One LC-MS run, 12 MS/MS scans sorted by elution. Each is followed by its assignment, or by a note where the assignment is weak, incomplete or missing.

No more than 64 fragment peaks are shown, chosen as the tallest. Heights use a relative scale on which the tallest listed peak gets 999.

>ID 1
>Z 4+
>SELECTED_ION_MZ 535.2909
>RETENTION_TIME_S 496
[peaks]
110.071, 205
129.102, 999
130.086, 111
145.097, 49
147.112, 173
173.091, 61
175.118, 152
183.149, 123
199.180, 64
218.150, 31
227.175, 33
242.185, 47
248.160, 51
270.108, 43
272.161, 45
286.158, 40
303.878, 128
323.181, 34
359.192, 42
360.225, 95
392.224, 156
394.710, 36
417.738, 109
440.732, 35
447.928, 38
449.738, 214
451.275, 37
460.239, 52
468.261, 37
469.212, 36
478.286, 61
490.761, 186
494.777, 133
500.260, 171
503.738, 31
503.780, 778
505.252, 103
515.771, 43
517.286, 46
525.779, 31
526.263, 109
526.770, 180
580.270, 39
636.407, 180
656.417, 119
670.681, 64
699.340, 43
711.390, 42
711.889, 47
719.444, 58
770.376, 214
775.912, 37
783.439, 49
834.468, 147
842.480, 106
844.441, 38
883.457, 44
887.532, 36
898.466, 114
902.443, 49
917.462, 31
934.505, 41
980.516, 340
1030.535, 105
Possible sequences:
1. KKGHHEAEIKPLAQS(fo)HATK - uncertain, 40%
2. KKGHHEAELKPLAQS(fo)HATK - uncertain, 40%
3. another sequence or form - outside chance, 20%
I/L variants: identical fragment masses.
Assigned peaks (first sequence): imm H = 110.071, b2++ = 129.102, y1-NH3+ = 130.086, internal AT-CO = 145.097, y1+ = 147.112, internal AT = 173.091, internal IK = 242.185, y2+ = 248.160, b5-NH3++ = 286.158, internal KGH = 323.181, b6++ = 359.192, b7++ = 394.710, b4+ = 451.275, internal KGHH = 460.239, y9++ = 490.761, b9++ = 515.771, y18+++ = 670.681, y6+ = 699.340, y13++ = 711.390, b13-NH3++ = 711.889, y7+ = 770.376, y14++ = 775.912, y15++ = 844.441, y8+ = 883.457, b8+ = 917.462, y9+ = 980.516, b9+ = 1030.535

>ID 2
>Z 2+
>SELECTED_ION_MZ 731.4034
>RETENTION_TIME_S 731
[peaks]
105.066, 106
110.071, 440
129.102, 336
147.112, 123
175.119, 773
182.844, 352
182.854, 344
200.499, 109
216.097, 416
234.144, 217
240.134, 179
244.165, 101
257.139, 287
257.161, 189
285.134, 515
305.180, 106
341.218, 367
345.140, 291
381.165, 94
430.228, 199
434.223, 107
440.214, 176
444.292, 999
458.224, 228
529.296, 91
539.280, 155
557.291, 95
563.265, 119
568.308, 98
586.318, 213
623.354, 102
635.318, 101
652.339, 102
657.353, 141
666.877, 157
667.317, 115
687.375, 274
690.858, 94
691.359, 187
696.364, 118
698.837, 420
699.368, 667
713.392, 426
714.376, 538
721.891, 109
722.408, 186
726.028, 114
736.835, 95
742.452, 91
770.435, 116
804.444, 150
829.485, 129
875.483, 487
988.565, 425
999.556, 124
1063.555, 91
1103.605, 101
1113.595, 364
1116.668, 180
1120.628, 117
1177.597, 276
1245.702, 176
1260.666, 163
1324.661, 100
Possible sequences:
1. SQEKLALKEEASK as its M+1 isotope - secure, 99%
Assigned peaks: y1-H2O+ = 129.102, y1+ = 147.112, b2+ = 216.097, y2+ = 234.144, y3+ = 305.180, b3+ = 345.140, y4+ = 434.223, internal KEEA = 458.224, y5+ = 563.265, b5-H2O+ = 568.308, b5+ = 586.318, y11++ = 623.354, b6+ = 657.353, y6+ = 691.359, p-H2O++ = 721.891, b7+ = 770.435, y7+ = 804.444, y8+ = 875.483, y9+ = 988.565, y10+ = 1116.668, y11+ = 1245.702

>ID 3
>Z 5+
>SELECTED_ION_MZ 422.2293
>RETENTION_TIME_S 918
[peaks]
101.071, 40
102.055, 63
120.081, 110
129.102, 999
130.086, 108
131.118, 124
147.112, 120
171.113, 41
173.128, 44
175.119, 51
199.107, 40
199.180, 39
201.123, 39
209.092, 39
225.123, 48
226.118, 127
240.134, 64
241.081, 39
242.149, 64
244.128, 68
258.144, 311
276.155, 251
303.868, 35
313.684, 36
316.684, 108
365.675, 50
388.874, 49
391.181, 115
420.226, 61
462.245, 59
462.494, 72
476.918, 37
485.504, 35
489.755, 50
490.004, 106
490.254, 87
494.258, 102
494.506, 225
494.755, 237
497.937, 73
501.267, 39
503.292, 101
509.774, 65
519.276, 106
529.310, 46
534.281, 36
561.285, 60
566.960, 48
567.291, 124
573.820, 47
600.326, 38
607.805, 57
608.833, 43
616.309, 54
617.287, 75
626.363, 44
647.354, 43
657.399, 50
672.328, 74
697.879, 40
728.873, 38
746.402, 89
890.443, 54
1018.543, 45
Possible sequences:
1. TVSLTVC(cam)SAVKTEKTPQEK as its M+1 isotope - favoured, 75%
2. another sequence or form - outside chance, 25%
Assigned peaks: imm Q = 101.071, imm E = 102.055, y1-H2O+ = 129.102, y1-NH3+ = 130.086, y1+ = 147.112, a2+ = 173.128, b2+ = 201.123, y2-H2O+ = 258.144, y2+ = 276.155, y4+ = 501.267, b11++ = 573.820

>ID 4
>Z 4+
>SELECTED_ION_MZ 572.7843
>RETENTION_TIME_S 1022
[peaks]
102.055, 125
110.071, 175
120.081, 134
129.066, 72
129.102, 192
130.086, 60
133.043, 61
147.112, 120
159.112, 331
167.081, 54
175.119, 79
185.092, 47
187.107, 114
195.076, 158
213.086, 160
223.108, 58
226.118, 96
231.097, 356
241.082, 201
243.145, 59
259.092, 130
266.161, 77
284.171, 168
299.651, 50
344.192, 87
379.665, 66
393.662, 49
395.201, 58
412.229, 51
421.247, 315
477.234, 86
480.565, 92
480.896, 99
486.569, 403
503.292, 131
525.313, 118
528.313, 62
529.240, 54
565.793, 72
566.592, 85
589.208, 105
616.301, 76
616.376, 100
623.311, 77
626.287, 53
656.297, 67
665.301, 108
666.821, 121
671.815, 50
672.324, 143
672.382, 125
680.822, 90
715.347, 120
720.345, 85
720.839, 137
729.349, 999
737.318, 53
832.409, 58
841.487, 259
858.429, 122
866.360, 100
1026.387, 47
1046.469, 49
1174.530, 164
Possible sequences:
1. SVNKVGASDPSDSSDPQIAKER as its M+1 isotope - probable, 90%
Assigned peaks: imm E = 102.055, a2+ = 159.112, y1+ = 175.119, b2+ = 187.107, y4-H2O++ = 243.145, y7++ = 421.247, y13+++ = 477.234, y4+ = 503.292, b5+ = 528.313, y10++ = 565.793, internal PSDSSD = 589.208, y5+ = 616.376, y11++ = 623.311, y12++ = 666.821, y13++ = 715.347, y7+ = 841.487, b9+ = 858.429

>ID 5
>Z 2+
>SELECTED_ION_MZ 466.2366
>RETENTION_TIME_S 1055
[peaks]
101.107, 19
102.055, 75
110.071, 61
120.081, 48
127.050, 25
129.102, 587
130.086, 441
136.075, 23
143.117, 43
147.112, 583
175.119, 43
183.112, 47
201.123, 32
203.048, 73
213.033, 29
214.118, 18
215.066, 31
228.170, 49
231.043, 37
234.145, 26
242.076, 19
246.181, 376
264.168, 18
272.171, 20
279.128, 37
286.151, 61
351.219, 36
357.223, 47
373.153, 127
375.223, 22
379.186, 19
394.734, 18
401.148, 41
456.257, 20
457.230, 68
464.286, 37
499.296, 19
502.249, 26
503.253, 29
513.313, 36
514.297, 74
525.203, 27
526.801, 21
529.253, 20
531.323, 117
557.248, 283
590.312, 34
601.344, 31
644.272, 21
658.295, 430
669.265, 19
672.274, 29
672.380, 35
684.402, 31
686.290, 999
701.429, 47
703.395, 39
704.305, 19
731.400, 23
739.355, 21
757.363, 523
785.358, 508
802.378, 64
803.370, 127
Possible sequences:
1. C(pyrocam)SGIREVK - probable, 90%
Assigned peaks: imm K = 101.107, imm E = 102.055, y1-H2O+ = 129.102, y1-NH3+ = 130.086, y1+ = 147.112, a2+ = 203.048, b2-H2O+ = 213.033, y2-H2O+ = 228.170, b2+ = 231.043, y2+ = 246.181, b5++ = 279.128, internal RE = 286.151, y6++ = 351.219, a4+ = 373.153, y3+ = 375.223, y7++ = 394.734, b4+ = 401.148, internal GIRE = 456.257, p-H2O++ = 457.230, y4-H2O+ = 513.313, y4-NH3+ = 514.297, a5+ = 529.253, y4+ = 531.323, b5+ = 557.248, a6+ = 658.295, b6-NH3+ = 669.265, y6-NH3+ = 684.402, b6+ = 686.290, y6+ = 701.429, a7+ = 757.363, b7+ = 785.358

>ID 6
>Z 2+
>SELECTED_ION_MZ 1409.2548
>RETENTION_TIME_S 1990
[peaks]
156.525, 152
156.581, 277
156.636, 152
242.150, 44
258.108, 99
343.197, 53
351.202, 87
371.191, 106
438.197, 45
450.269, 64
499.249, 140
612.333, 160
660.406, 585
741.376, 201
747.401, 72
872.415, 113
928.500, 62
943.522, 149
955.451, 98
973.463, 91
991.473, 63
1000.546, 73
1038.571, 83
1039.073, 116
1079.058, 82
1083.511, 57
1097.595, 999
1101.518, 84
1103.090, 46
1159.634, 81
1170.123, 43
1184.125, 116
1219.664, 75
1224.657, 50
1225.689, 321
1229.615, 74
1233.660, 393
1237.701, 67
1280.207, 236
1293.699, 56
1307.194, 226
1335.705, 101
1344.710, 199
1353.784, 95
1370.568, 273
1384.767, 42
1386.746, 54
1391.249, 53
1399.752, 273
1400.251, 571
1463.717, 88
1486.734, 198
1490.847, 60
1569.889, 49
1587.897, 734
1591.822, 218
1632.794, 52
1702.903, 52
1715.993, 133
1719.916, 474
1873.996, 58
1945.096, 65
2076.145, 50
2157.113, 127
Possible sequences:
1. AADLQLEMTQKPHKKPGPGEPLVFGK as its M+1 isotope - secure, 99%
Assigned peaks: internal LQ = 242.150, b3+ = 258.108, a4+ = 343.197, y3+ = 351.202, b4+ = 371.191, internal PGPGE = 438.197, y4+ = 450.269, b5+ = 499.249, b6+ = 612.333, y6+ = 660.406, b7+ = 741.376, b8+ = 872.415, b17-H2O++ = 928.500, y9+ = 943.522, b9-H2O+ = 955.451, b9+ = 973.463, y10+ = 1000.546, y19++ = 1038.571, y19++ M+1 = 1039.073, b20++ = 1079.058, b10-H2O+ = 1083.511, y11+ = 1097.595, b10+ = 1101.518, y20++ = 1103.090, y21++ = 1159.634, b22++ = 1184.125, b23-H2O++ = 1224.657, y12+ = 1225.689, b11+ = 1229.615, b23++ = 1233.660, y23++ = 1280.207, b24++ = 1307.194, b25++ = 1335.705, y13+ = 1353.784, p-H2O++ = 1399.752, p-NH3++ = 1400.251, b13+ = 1463.717, y14+ = 1490.847, y15-H2O+ = 1569.889, y15+ = 1587.897, b14+ = 1591.822, b15-NH3+ = 1702.903, y16+ = 1715.993, b15+ = 1719.916, b17+ = 1873.996, y18+ = 1945.096, y19+ = 2076.145, b20+ = 2157.113

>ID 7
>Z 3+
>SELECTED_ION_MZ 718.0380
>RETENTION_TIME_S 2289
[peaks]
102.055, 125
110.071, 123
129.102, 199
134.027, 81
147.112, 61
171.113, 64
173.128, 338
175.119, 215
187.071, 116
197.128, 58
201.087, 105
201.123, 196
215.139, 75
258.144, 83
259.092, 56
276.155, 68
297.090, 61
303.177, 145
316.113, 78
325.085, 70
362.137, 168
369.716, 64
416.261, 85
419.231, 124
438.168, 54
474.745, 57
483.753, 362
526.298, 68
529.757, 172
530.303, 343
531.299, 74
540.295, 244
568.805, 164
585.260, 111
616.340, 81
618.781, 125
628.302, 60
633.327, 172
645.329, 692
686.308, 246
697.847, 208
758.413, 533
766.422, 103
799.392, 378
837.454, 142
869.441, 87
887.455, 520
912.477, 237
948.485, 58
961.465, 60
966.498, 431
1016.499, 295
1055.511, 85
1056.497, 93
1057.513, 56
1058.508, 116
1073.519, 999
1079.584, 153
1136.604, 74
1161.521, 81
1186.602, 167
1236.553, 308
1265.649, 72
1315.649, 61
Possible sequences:
1. KKHADSVAELGEQ(deam)IDNLQR - secure, 99%
Assigned peaks: imm E = 102.055, imm H = 110.071, b2++ = 129.102, internal VA = 171.113, y1+ = 175.119, internal AD = 187.071, internal AE = 201.087, internal SVA = 258.144, internal EQ(deam) = 259.092, y2+ = 303.177, internal GEQ(deam) = 316.113, y3+ = 416.261, b8++ = 419.231, b9-H2O++ = 474.745, b9++ = 483.753, y4+ = 530.303, b10++ = 540.295, b11++ = 568.805, y5-NH3+ = 628.302, b12++ = 633.327, y5+ = 645.329, b13++ = 697.847, y6+ = 758.413, b7+ = 766.422, b8+ = 837.454, y7-H2O+ = 869.441, y7+ = 887.455, b9-H2O+ = 948.485, b9+ = 966.498, y8+ = 1016.499, y9-H2O+ = 1055.511, y9-NH3+ = 1056.497, y9+ = 1073.519, b10+ = 1079.584, b11+ = 1136.604, y10+ = 1186.602, b12+ = 1265.649, y11+ = 1315.649

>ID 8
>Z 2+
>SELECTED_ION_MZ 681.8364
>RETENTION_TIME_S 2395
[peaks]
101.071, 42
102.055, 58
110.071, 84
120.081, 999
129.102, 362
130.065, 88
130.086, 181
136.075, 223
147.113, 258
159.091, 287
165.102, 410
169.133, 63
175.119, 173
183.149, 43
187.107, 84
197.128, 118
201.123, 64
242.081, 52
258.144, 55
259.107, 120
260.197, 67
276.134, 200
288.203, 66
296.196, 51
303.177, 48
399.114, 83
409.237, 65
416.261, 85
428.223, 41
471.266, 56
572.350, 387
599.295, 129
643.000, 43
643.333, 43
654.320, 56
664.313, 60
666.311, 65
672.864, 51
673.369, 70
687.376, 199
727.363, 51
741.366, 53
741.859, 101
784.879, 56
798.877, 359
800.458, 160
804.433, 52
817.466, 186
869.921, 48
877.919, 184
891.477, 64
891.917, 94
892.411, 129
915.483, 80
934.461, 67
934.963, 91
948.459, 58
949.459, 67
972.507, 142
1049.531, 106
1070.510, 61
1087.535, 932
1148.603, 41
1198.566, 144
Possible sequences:
1. FQN(deam)GDIDGVLQR - secure, 99%
Assigned peaks: imm Q = 101.071, imm F = 120.081, y1+ = 175.119, b2-NH3+ = 259.107, b2+ = 276.134, y2+ = 303.177, y3+ = 416.261, y5+ = 572.350, y11-H2O++ = 599.295, y6+ = 687.376, y7+ = 800.458, y8+ = 915.483, y9+ = 972.507, y10-NH3+ = 1070.510, y10+ = 1087.535, y11-NH3+ = 1198.566

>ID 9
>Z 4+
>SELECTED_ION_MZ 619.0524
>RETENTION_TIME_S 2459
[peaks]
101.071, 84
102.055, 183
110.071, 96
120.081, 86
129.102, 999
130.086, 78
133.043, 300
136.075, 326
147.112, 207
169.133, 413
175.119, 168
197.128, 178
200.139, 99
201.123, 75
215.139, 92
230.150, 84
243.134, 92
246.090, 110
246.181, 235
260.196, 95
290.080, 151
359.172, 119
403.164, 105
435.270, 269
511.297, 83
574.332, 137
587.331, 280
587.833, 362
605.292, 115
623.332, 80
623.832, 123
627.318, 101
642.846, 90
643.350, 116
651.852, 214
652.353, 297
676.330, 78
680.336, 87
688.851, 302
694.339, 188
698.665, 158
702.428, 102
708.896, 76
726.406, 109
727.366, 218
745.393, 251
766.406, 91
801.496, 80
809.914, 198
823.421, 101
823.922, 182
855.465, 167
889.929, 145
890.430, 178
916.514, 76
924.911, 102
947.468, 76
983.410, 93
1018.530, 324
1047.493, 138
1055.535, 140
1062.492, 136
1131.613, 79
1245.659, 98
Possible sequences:
1. TKEYTAC(cam)ELMNIYKTDNHLK as its M+1 isotope - secure, 99%
Assigned peaks: imm E = 102.055, imm H = 110.071, y1-H2O+ = 129.102, y1-NH3+ = 130.086, imm C(cam) = 133.043, imm Y = 136.075, y1+ = 147.112, b2+ = 230.150, y2+ = 260.196, internal LMN = 359.172, internal C(cam)EL = 403.164, y4+ = 511.297, b5-H2O+ = 605.292, y10++ = 623.332, y10++ M+1 = 623.832, b6-H2O+ = 676.330, y11-NH3++ = 680.336, y11++ = 688.851, b6+ = 694.339, y6+ = 727.366, y12++ = 745.393, y13++ = 809.914, y7+ = 855.465, y14++ = 889.929, y14++ M+1 = 890.430, b8+ = 983.410, y8+ = 1018.530, y9+ = 1131.613, y10+ = 1245.659

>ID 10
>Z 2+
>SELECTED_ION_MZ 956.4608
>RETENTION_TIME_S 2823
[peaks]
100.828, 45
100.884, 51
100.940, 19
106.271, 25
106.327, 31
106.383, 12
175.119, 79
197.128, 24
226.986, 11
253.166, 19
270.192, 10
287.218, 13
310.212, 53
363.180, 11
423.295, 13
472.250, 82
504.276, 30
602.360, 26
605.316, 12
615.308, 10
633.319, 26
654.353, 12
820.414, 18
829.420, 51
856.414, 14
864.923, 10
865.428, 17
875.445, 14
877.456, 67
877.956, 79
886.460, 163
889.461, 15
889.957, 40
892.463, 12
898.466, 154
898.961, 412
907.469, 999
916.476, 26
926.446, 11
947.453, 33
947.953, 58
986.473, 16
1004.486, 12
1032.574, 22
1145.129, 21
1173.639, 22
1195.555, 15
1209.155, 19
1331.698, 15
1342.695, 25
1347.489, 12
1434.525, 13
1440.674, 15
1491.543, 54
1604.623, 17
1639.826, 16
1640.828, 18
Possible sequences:
1. LRSDLS(ph)RELEEISER - secure, 98%
Assigned peaks: y1+ = 175.119, b2-NH3+ = 253.166, b2+ = 270.192, b4+ = 472.250, y4+ = 504.276, y5-H2O+ = 615.308, y5+ = 633.319, b6-H3PO4+ = 654.353, b14-H3PO4++ = 820.414, y7+ = 875.445, p-H3PO4++ = 907.469, p-H2O++ = 947.453, p-NH3++ = 947.953, y8-H2O+ = 986.473, y8+ = 1004.486, y11-H3PO4+ = 1342.695, y11+ = 1440.674, b14-H3PO4+ = 1639.826, b14-H3PO4+ M+1 = 1640.828

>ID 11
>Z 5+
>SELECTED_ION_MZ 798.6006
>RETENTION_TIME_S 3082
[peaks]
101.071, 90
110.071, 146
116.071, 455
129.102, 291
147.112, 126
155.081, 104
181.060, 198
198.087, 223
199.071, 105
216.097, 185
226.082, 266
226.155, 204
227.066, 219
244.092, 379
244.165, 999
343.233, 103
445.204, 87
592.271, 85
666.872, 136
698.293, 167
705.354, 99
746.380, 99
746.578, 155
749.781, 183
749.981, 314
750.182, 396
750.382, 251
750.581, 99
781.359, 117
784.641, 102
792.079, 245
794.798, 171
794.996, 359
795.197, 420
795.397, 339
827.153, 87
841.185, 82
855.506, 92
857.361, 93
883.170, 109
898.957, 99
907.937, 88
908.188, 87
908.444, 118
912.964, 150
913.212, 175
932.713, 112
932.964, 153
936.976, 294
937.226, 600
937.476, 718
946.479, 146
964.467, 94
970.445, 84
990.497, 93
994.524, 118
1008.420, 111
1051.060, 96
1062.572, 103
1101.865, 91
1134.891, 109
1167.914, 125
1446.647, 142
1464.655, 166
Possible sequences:
1. QDPGTELLHC(cam)ENEDLIC(cam)FKDIKPAATHHYLVVPK as its M+1 isotope - uncertain, 55%
2. another sequence or form - uncertain, 45%
Assigned peaks: a1+ = 101.071, imm H = 110.071, y1-H2O+ = 129.102, y1+ = 147.112, a2+ = 216.097, b2-H2O+ = 226.082, y2-H2O+ = 226.155, b2-NH3+ = 227.066, b2+ = 244.092, y2+ = 244.165, y3+ = 343.233, y12++ = 666.872, y32^5 = 749.781, y32^5 M+1 = 749.981, y32^5 M+2 = 750.182, y32^5 M+3 = 750.382, p-H2O^5 = 794.798, p-NH3^5 = 794.996, p-NH3^5 M+1 = 795.197, p-NH3^5 M+2 = 795.397, y7+ = 855.506, y18++ = 1062.572

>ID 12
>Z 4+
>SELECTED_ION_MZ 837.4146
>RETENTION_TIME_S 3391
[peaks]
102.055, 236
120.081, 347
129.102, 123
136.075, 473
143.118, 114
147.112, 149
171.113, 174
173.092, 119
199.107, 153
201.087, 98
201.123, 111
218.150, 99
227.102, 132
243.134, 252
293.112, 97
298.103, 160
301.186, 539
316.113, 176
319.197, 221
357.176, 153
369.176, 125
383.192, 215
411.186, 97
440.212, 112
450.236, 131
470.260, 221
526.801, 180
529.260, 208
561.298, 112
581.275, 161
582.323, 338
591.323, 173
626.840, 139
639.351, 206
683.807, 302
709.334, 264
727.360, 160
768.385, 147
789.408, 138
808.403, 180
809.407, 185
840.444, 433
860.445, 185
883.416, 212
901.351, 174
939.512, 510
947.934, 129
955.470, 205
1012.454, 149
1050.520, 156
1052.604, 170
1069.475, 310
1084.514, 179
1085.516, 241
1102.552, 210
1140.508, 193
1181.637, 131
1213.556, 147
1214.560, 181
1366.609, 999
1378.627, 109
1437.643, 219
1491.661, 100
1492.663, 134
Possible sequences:
1. VAGEGALELVLEAAGAPTSTAAPEAGEDEGPPSPGK as its M+1 isotope - secure, 99%
Assigned peaks: imm E = 102.055, y1-H2O+ = 129.102, a2+ = 143.118, y1+ = 147.112, b2+ = 171.113, internal TA = 173.092, internal PT = 199.107, internal EA = 201.087, internal PE = 227.102, internal LE = 243.134, y3+ = 301.186, b4+ = 357.176, internal AAPE = 369.176, internal PTSTAA = 529.260, y6+ = 582.323, y7+ = 639.351, y14++ = 683.807, b8+ = 727.360, y8+ = 768.385, b9+ = 840.444, y9+ = 883.416, b10+ = 939.512, y20++ = 947.934, y10+ = 1012.454, b11+ = 1052.604, y11+ = 1069.475, y12+ = 1140.508, b12+ = 1181.637, y14+ = 1366.609, y15+ = 1437.643, y16-NH3+ = 1491.661, y16-NH3+ M+1 = 1492.663

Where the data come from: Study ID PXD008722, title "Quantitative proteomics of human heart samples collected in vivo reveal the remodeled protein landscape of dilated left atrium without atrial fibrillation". Taxon: Homo sapiens. Deep label-free proteomics of cardiac biopsies taken during mitral valve surgery from patients with mitral valve regurgitation and dilated left atrium but no atrial fibrillation, comparing right atrium, left atrium and left ventricle. These runs cover only right atrial biopsies from three individuals, each pre-fractionated into 12 high-pH fractions. Recorded for this sample: material: right atrium biopsy; clinical group: mitral valve regurgitation; fraction: 12. Peptides were produced with trypsin as the protease. For these measurements the instrument was Q Exactive and fragmentation was done by HCD.